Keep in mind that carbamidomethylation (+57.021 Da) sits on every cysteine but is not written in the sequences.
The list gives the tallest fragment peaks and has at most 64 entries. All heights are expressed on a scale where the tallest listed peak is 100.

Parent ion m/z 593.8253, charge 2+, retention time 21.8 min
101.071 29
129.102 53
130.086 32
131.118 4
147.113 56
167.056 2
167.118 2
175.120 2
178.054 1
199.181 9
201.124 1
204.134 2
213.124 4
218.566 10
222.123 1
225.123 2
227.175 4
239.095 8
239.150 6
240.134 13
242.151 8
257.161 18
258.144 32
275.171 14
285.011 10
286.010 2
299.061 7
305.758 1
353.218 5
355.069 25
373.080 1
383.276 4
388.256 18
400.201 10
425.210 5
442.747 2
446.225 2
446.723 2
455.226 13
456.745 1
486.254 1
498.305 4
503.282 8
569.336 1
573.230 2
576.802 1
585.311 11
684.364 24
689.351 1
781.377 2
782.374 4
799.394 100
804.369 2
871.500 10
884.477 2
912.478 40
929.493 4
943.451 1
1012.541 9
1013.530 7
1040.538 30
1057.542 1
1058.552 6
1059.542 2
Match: LLRDADDLQK (near certain)
Modifications: none | Formula: C50H87N15O18 | Explained intensity: 76% | Backbone bonds with an ion: 8 of 9 | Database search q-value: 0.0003 | Organism: Homo sapiens
Annotated peaks:
101.071 29 Imm-Q
129.102 53 y1-H2O+
130.086 32 y1-NH3+
131.118 4 ?
147.113 56 y1+
167.056 2 ?
167.118 2 ?
175.120 2 ?
178.054 1 ?
199.181 9 a2+
201.124 1 ?
204.134 2 ?
213.124 4 ?
218.566 10 ?
222.123 1 ?
225.123 2 ?
227.175 4 b2+
239.095 8 ?
239.150 6 ?
240.134 13 ?
242.151 8 LQ internal
257.161 18 y2-H2O+
258.144 32 y2-NH3+
275.171 14 y2+
285.011 10 ?
286.010 2 ?
299.061 7 ?
305.758 1 ?
353.218 5 ?
355.069 25 ?
373.080 1 ?
383.276 4 b3+
388.256 18 y3+
400.201 10 b7++
425.210 5 ?
442.747 2 ?
446.225 2 ?
446.723 2 ?
455.226 13 ?
456.745 1 b8++
486.254 1 y4-NH3+
498.305 4 b4+
503.282 8 y4+
569.336 1 b5+
573.230 2 ?
576.802 1 ?
585.311 11 precursor-NH3++
684.364 24 b6+
689.351 1 y6+
781.377 2 b7-H2O+
782.374 4 b7-NH3+
799.394 100 b7+
804.369 2 y7+
871.500 10 ?
884.477 2 ?
912.478 40 b8+
929.493 4 ?
943.451 1 y8-NH3+
1012.541 9 a9+
1013.530 7 ?
1040.538 30 b9+
1057.542 1 ?
1058.552 6 ?
1059.542 2 ?

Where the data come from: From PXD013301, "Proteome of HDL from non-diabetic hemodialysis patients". The sample was taken from Homo sapiens. Experimental condition: material: HDL from plasma; clinical group: hemodialysis, non-diabetic. The peptides come from proteins digested with trypsin. Note that the instrument was Q Exactive.